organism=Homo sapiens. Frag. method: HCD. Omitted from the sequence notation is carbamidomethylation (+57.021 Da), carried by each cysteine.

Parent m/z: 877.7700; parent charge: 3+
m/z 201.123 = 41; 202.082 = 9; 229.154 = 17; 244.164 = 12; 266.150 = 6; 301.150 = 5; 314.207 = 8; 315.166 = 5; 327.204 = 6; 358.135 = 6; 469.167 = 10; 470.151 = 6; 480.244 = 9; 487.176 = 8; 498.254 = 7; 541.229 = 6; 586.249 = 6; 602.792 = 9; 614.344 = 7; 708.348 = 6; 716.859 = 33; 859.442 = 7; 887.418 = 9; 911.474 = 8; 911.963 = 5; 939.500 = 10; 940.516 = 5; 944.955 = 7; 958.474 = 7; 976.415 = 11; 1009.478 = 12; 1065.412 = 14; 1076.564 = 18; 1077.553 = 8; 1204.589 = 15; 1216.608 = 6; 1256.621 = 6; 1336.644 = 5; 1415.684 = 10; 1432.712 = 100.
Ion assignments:
1432.712: y12
201.123: b2
716.859: y12^2+
1076.564: y9
229.154: y2
1009.478: y18^2+
939.500: y8
1415.684: y12-17
202.082: int SN
314.207: b3
944.955: y17^2+
498.254: b5-17
708.348: y12-17^2+
358.135: int GDNA
301.150: int SNV
315.166: int LSN
Proposed peptides:
* SLLSNVEGDNAVPMQHNNRPTQPL	0.90
Modifications: none; Formula: C110H179N35O38S; Theoretical neutral mass: 2630.2871 Da; Residues the ladder does not order: S1-L2, S4-V6, G8-V12, P13-Q15, N17-Q22, P23-L24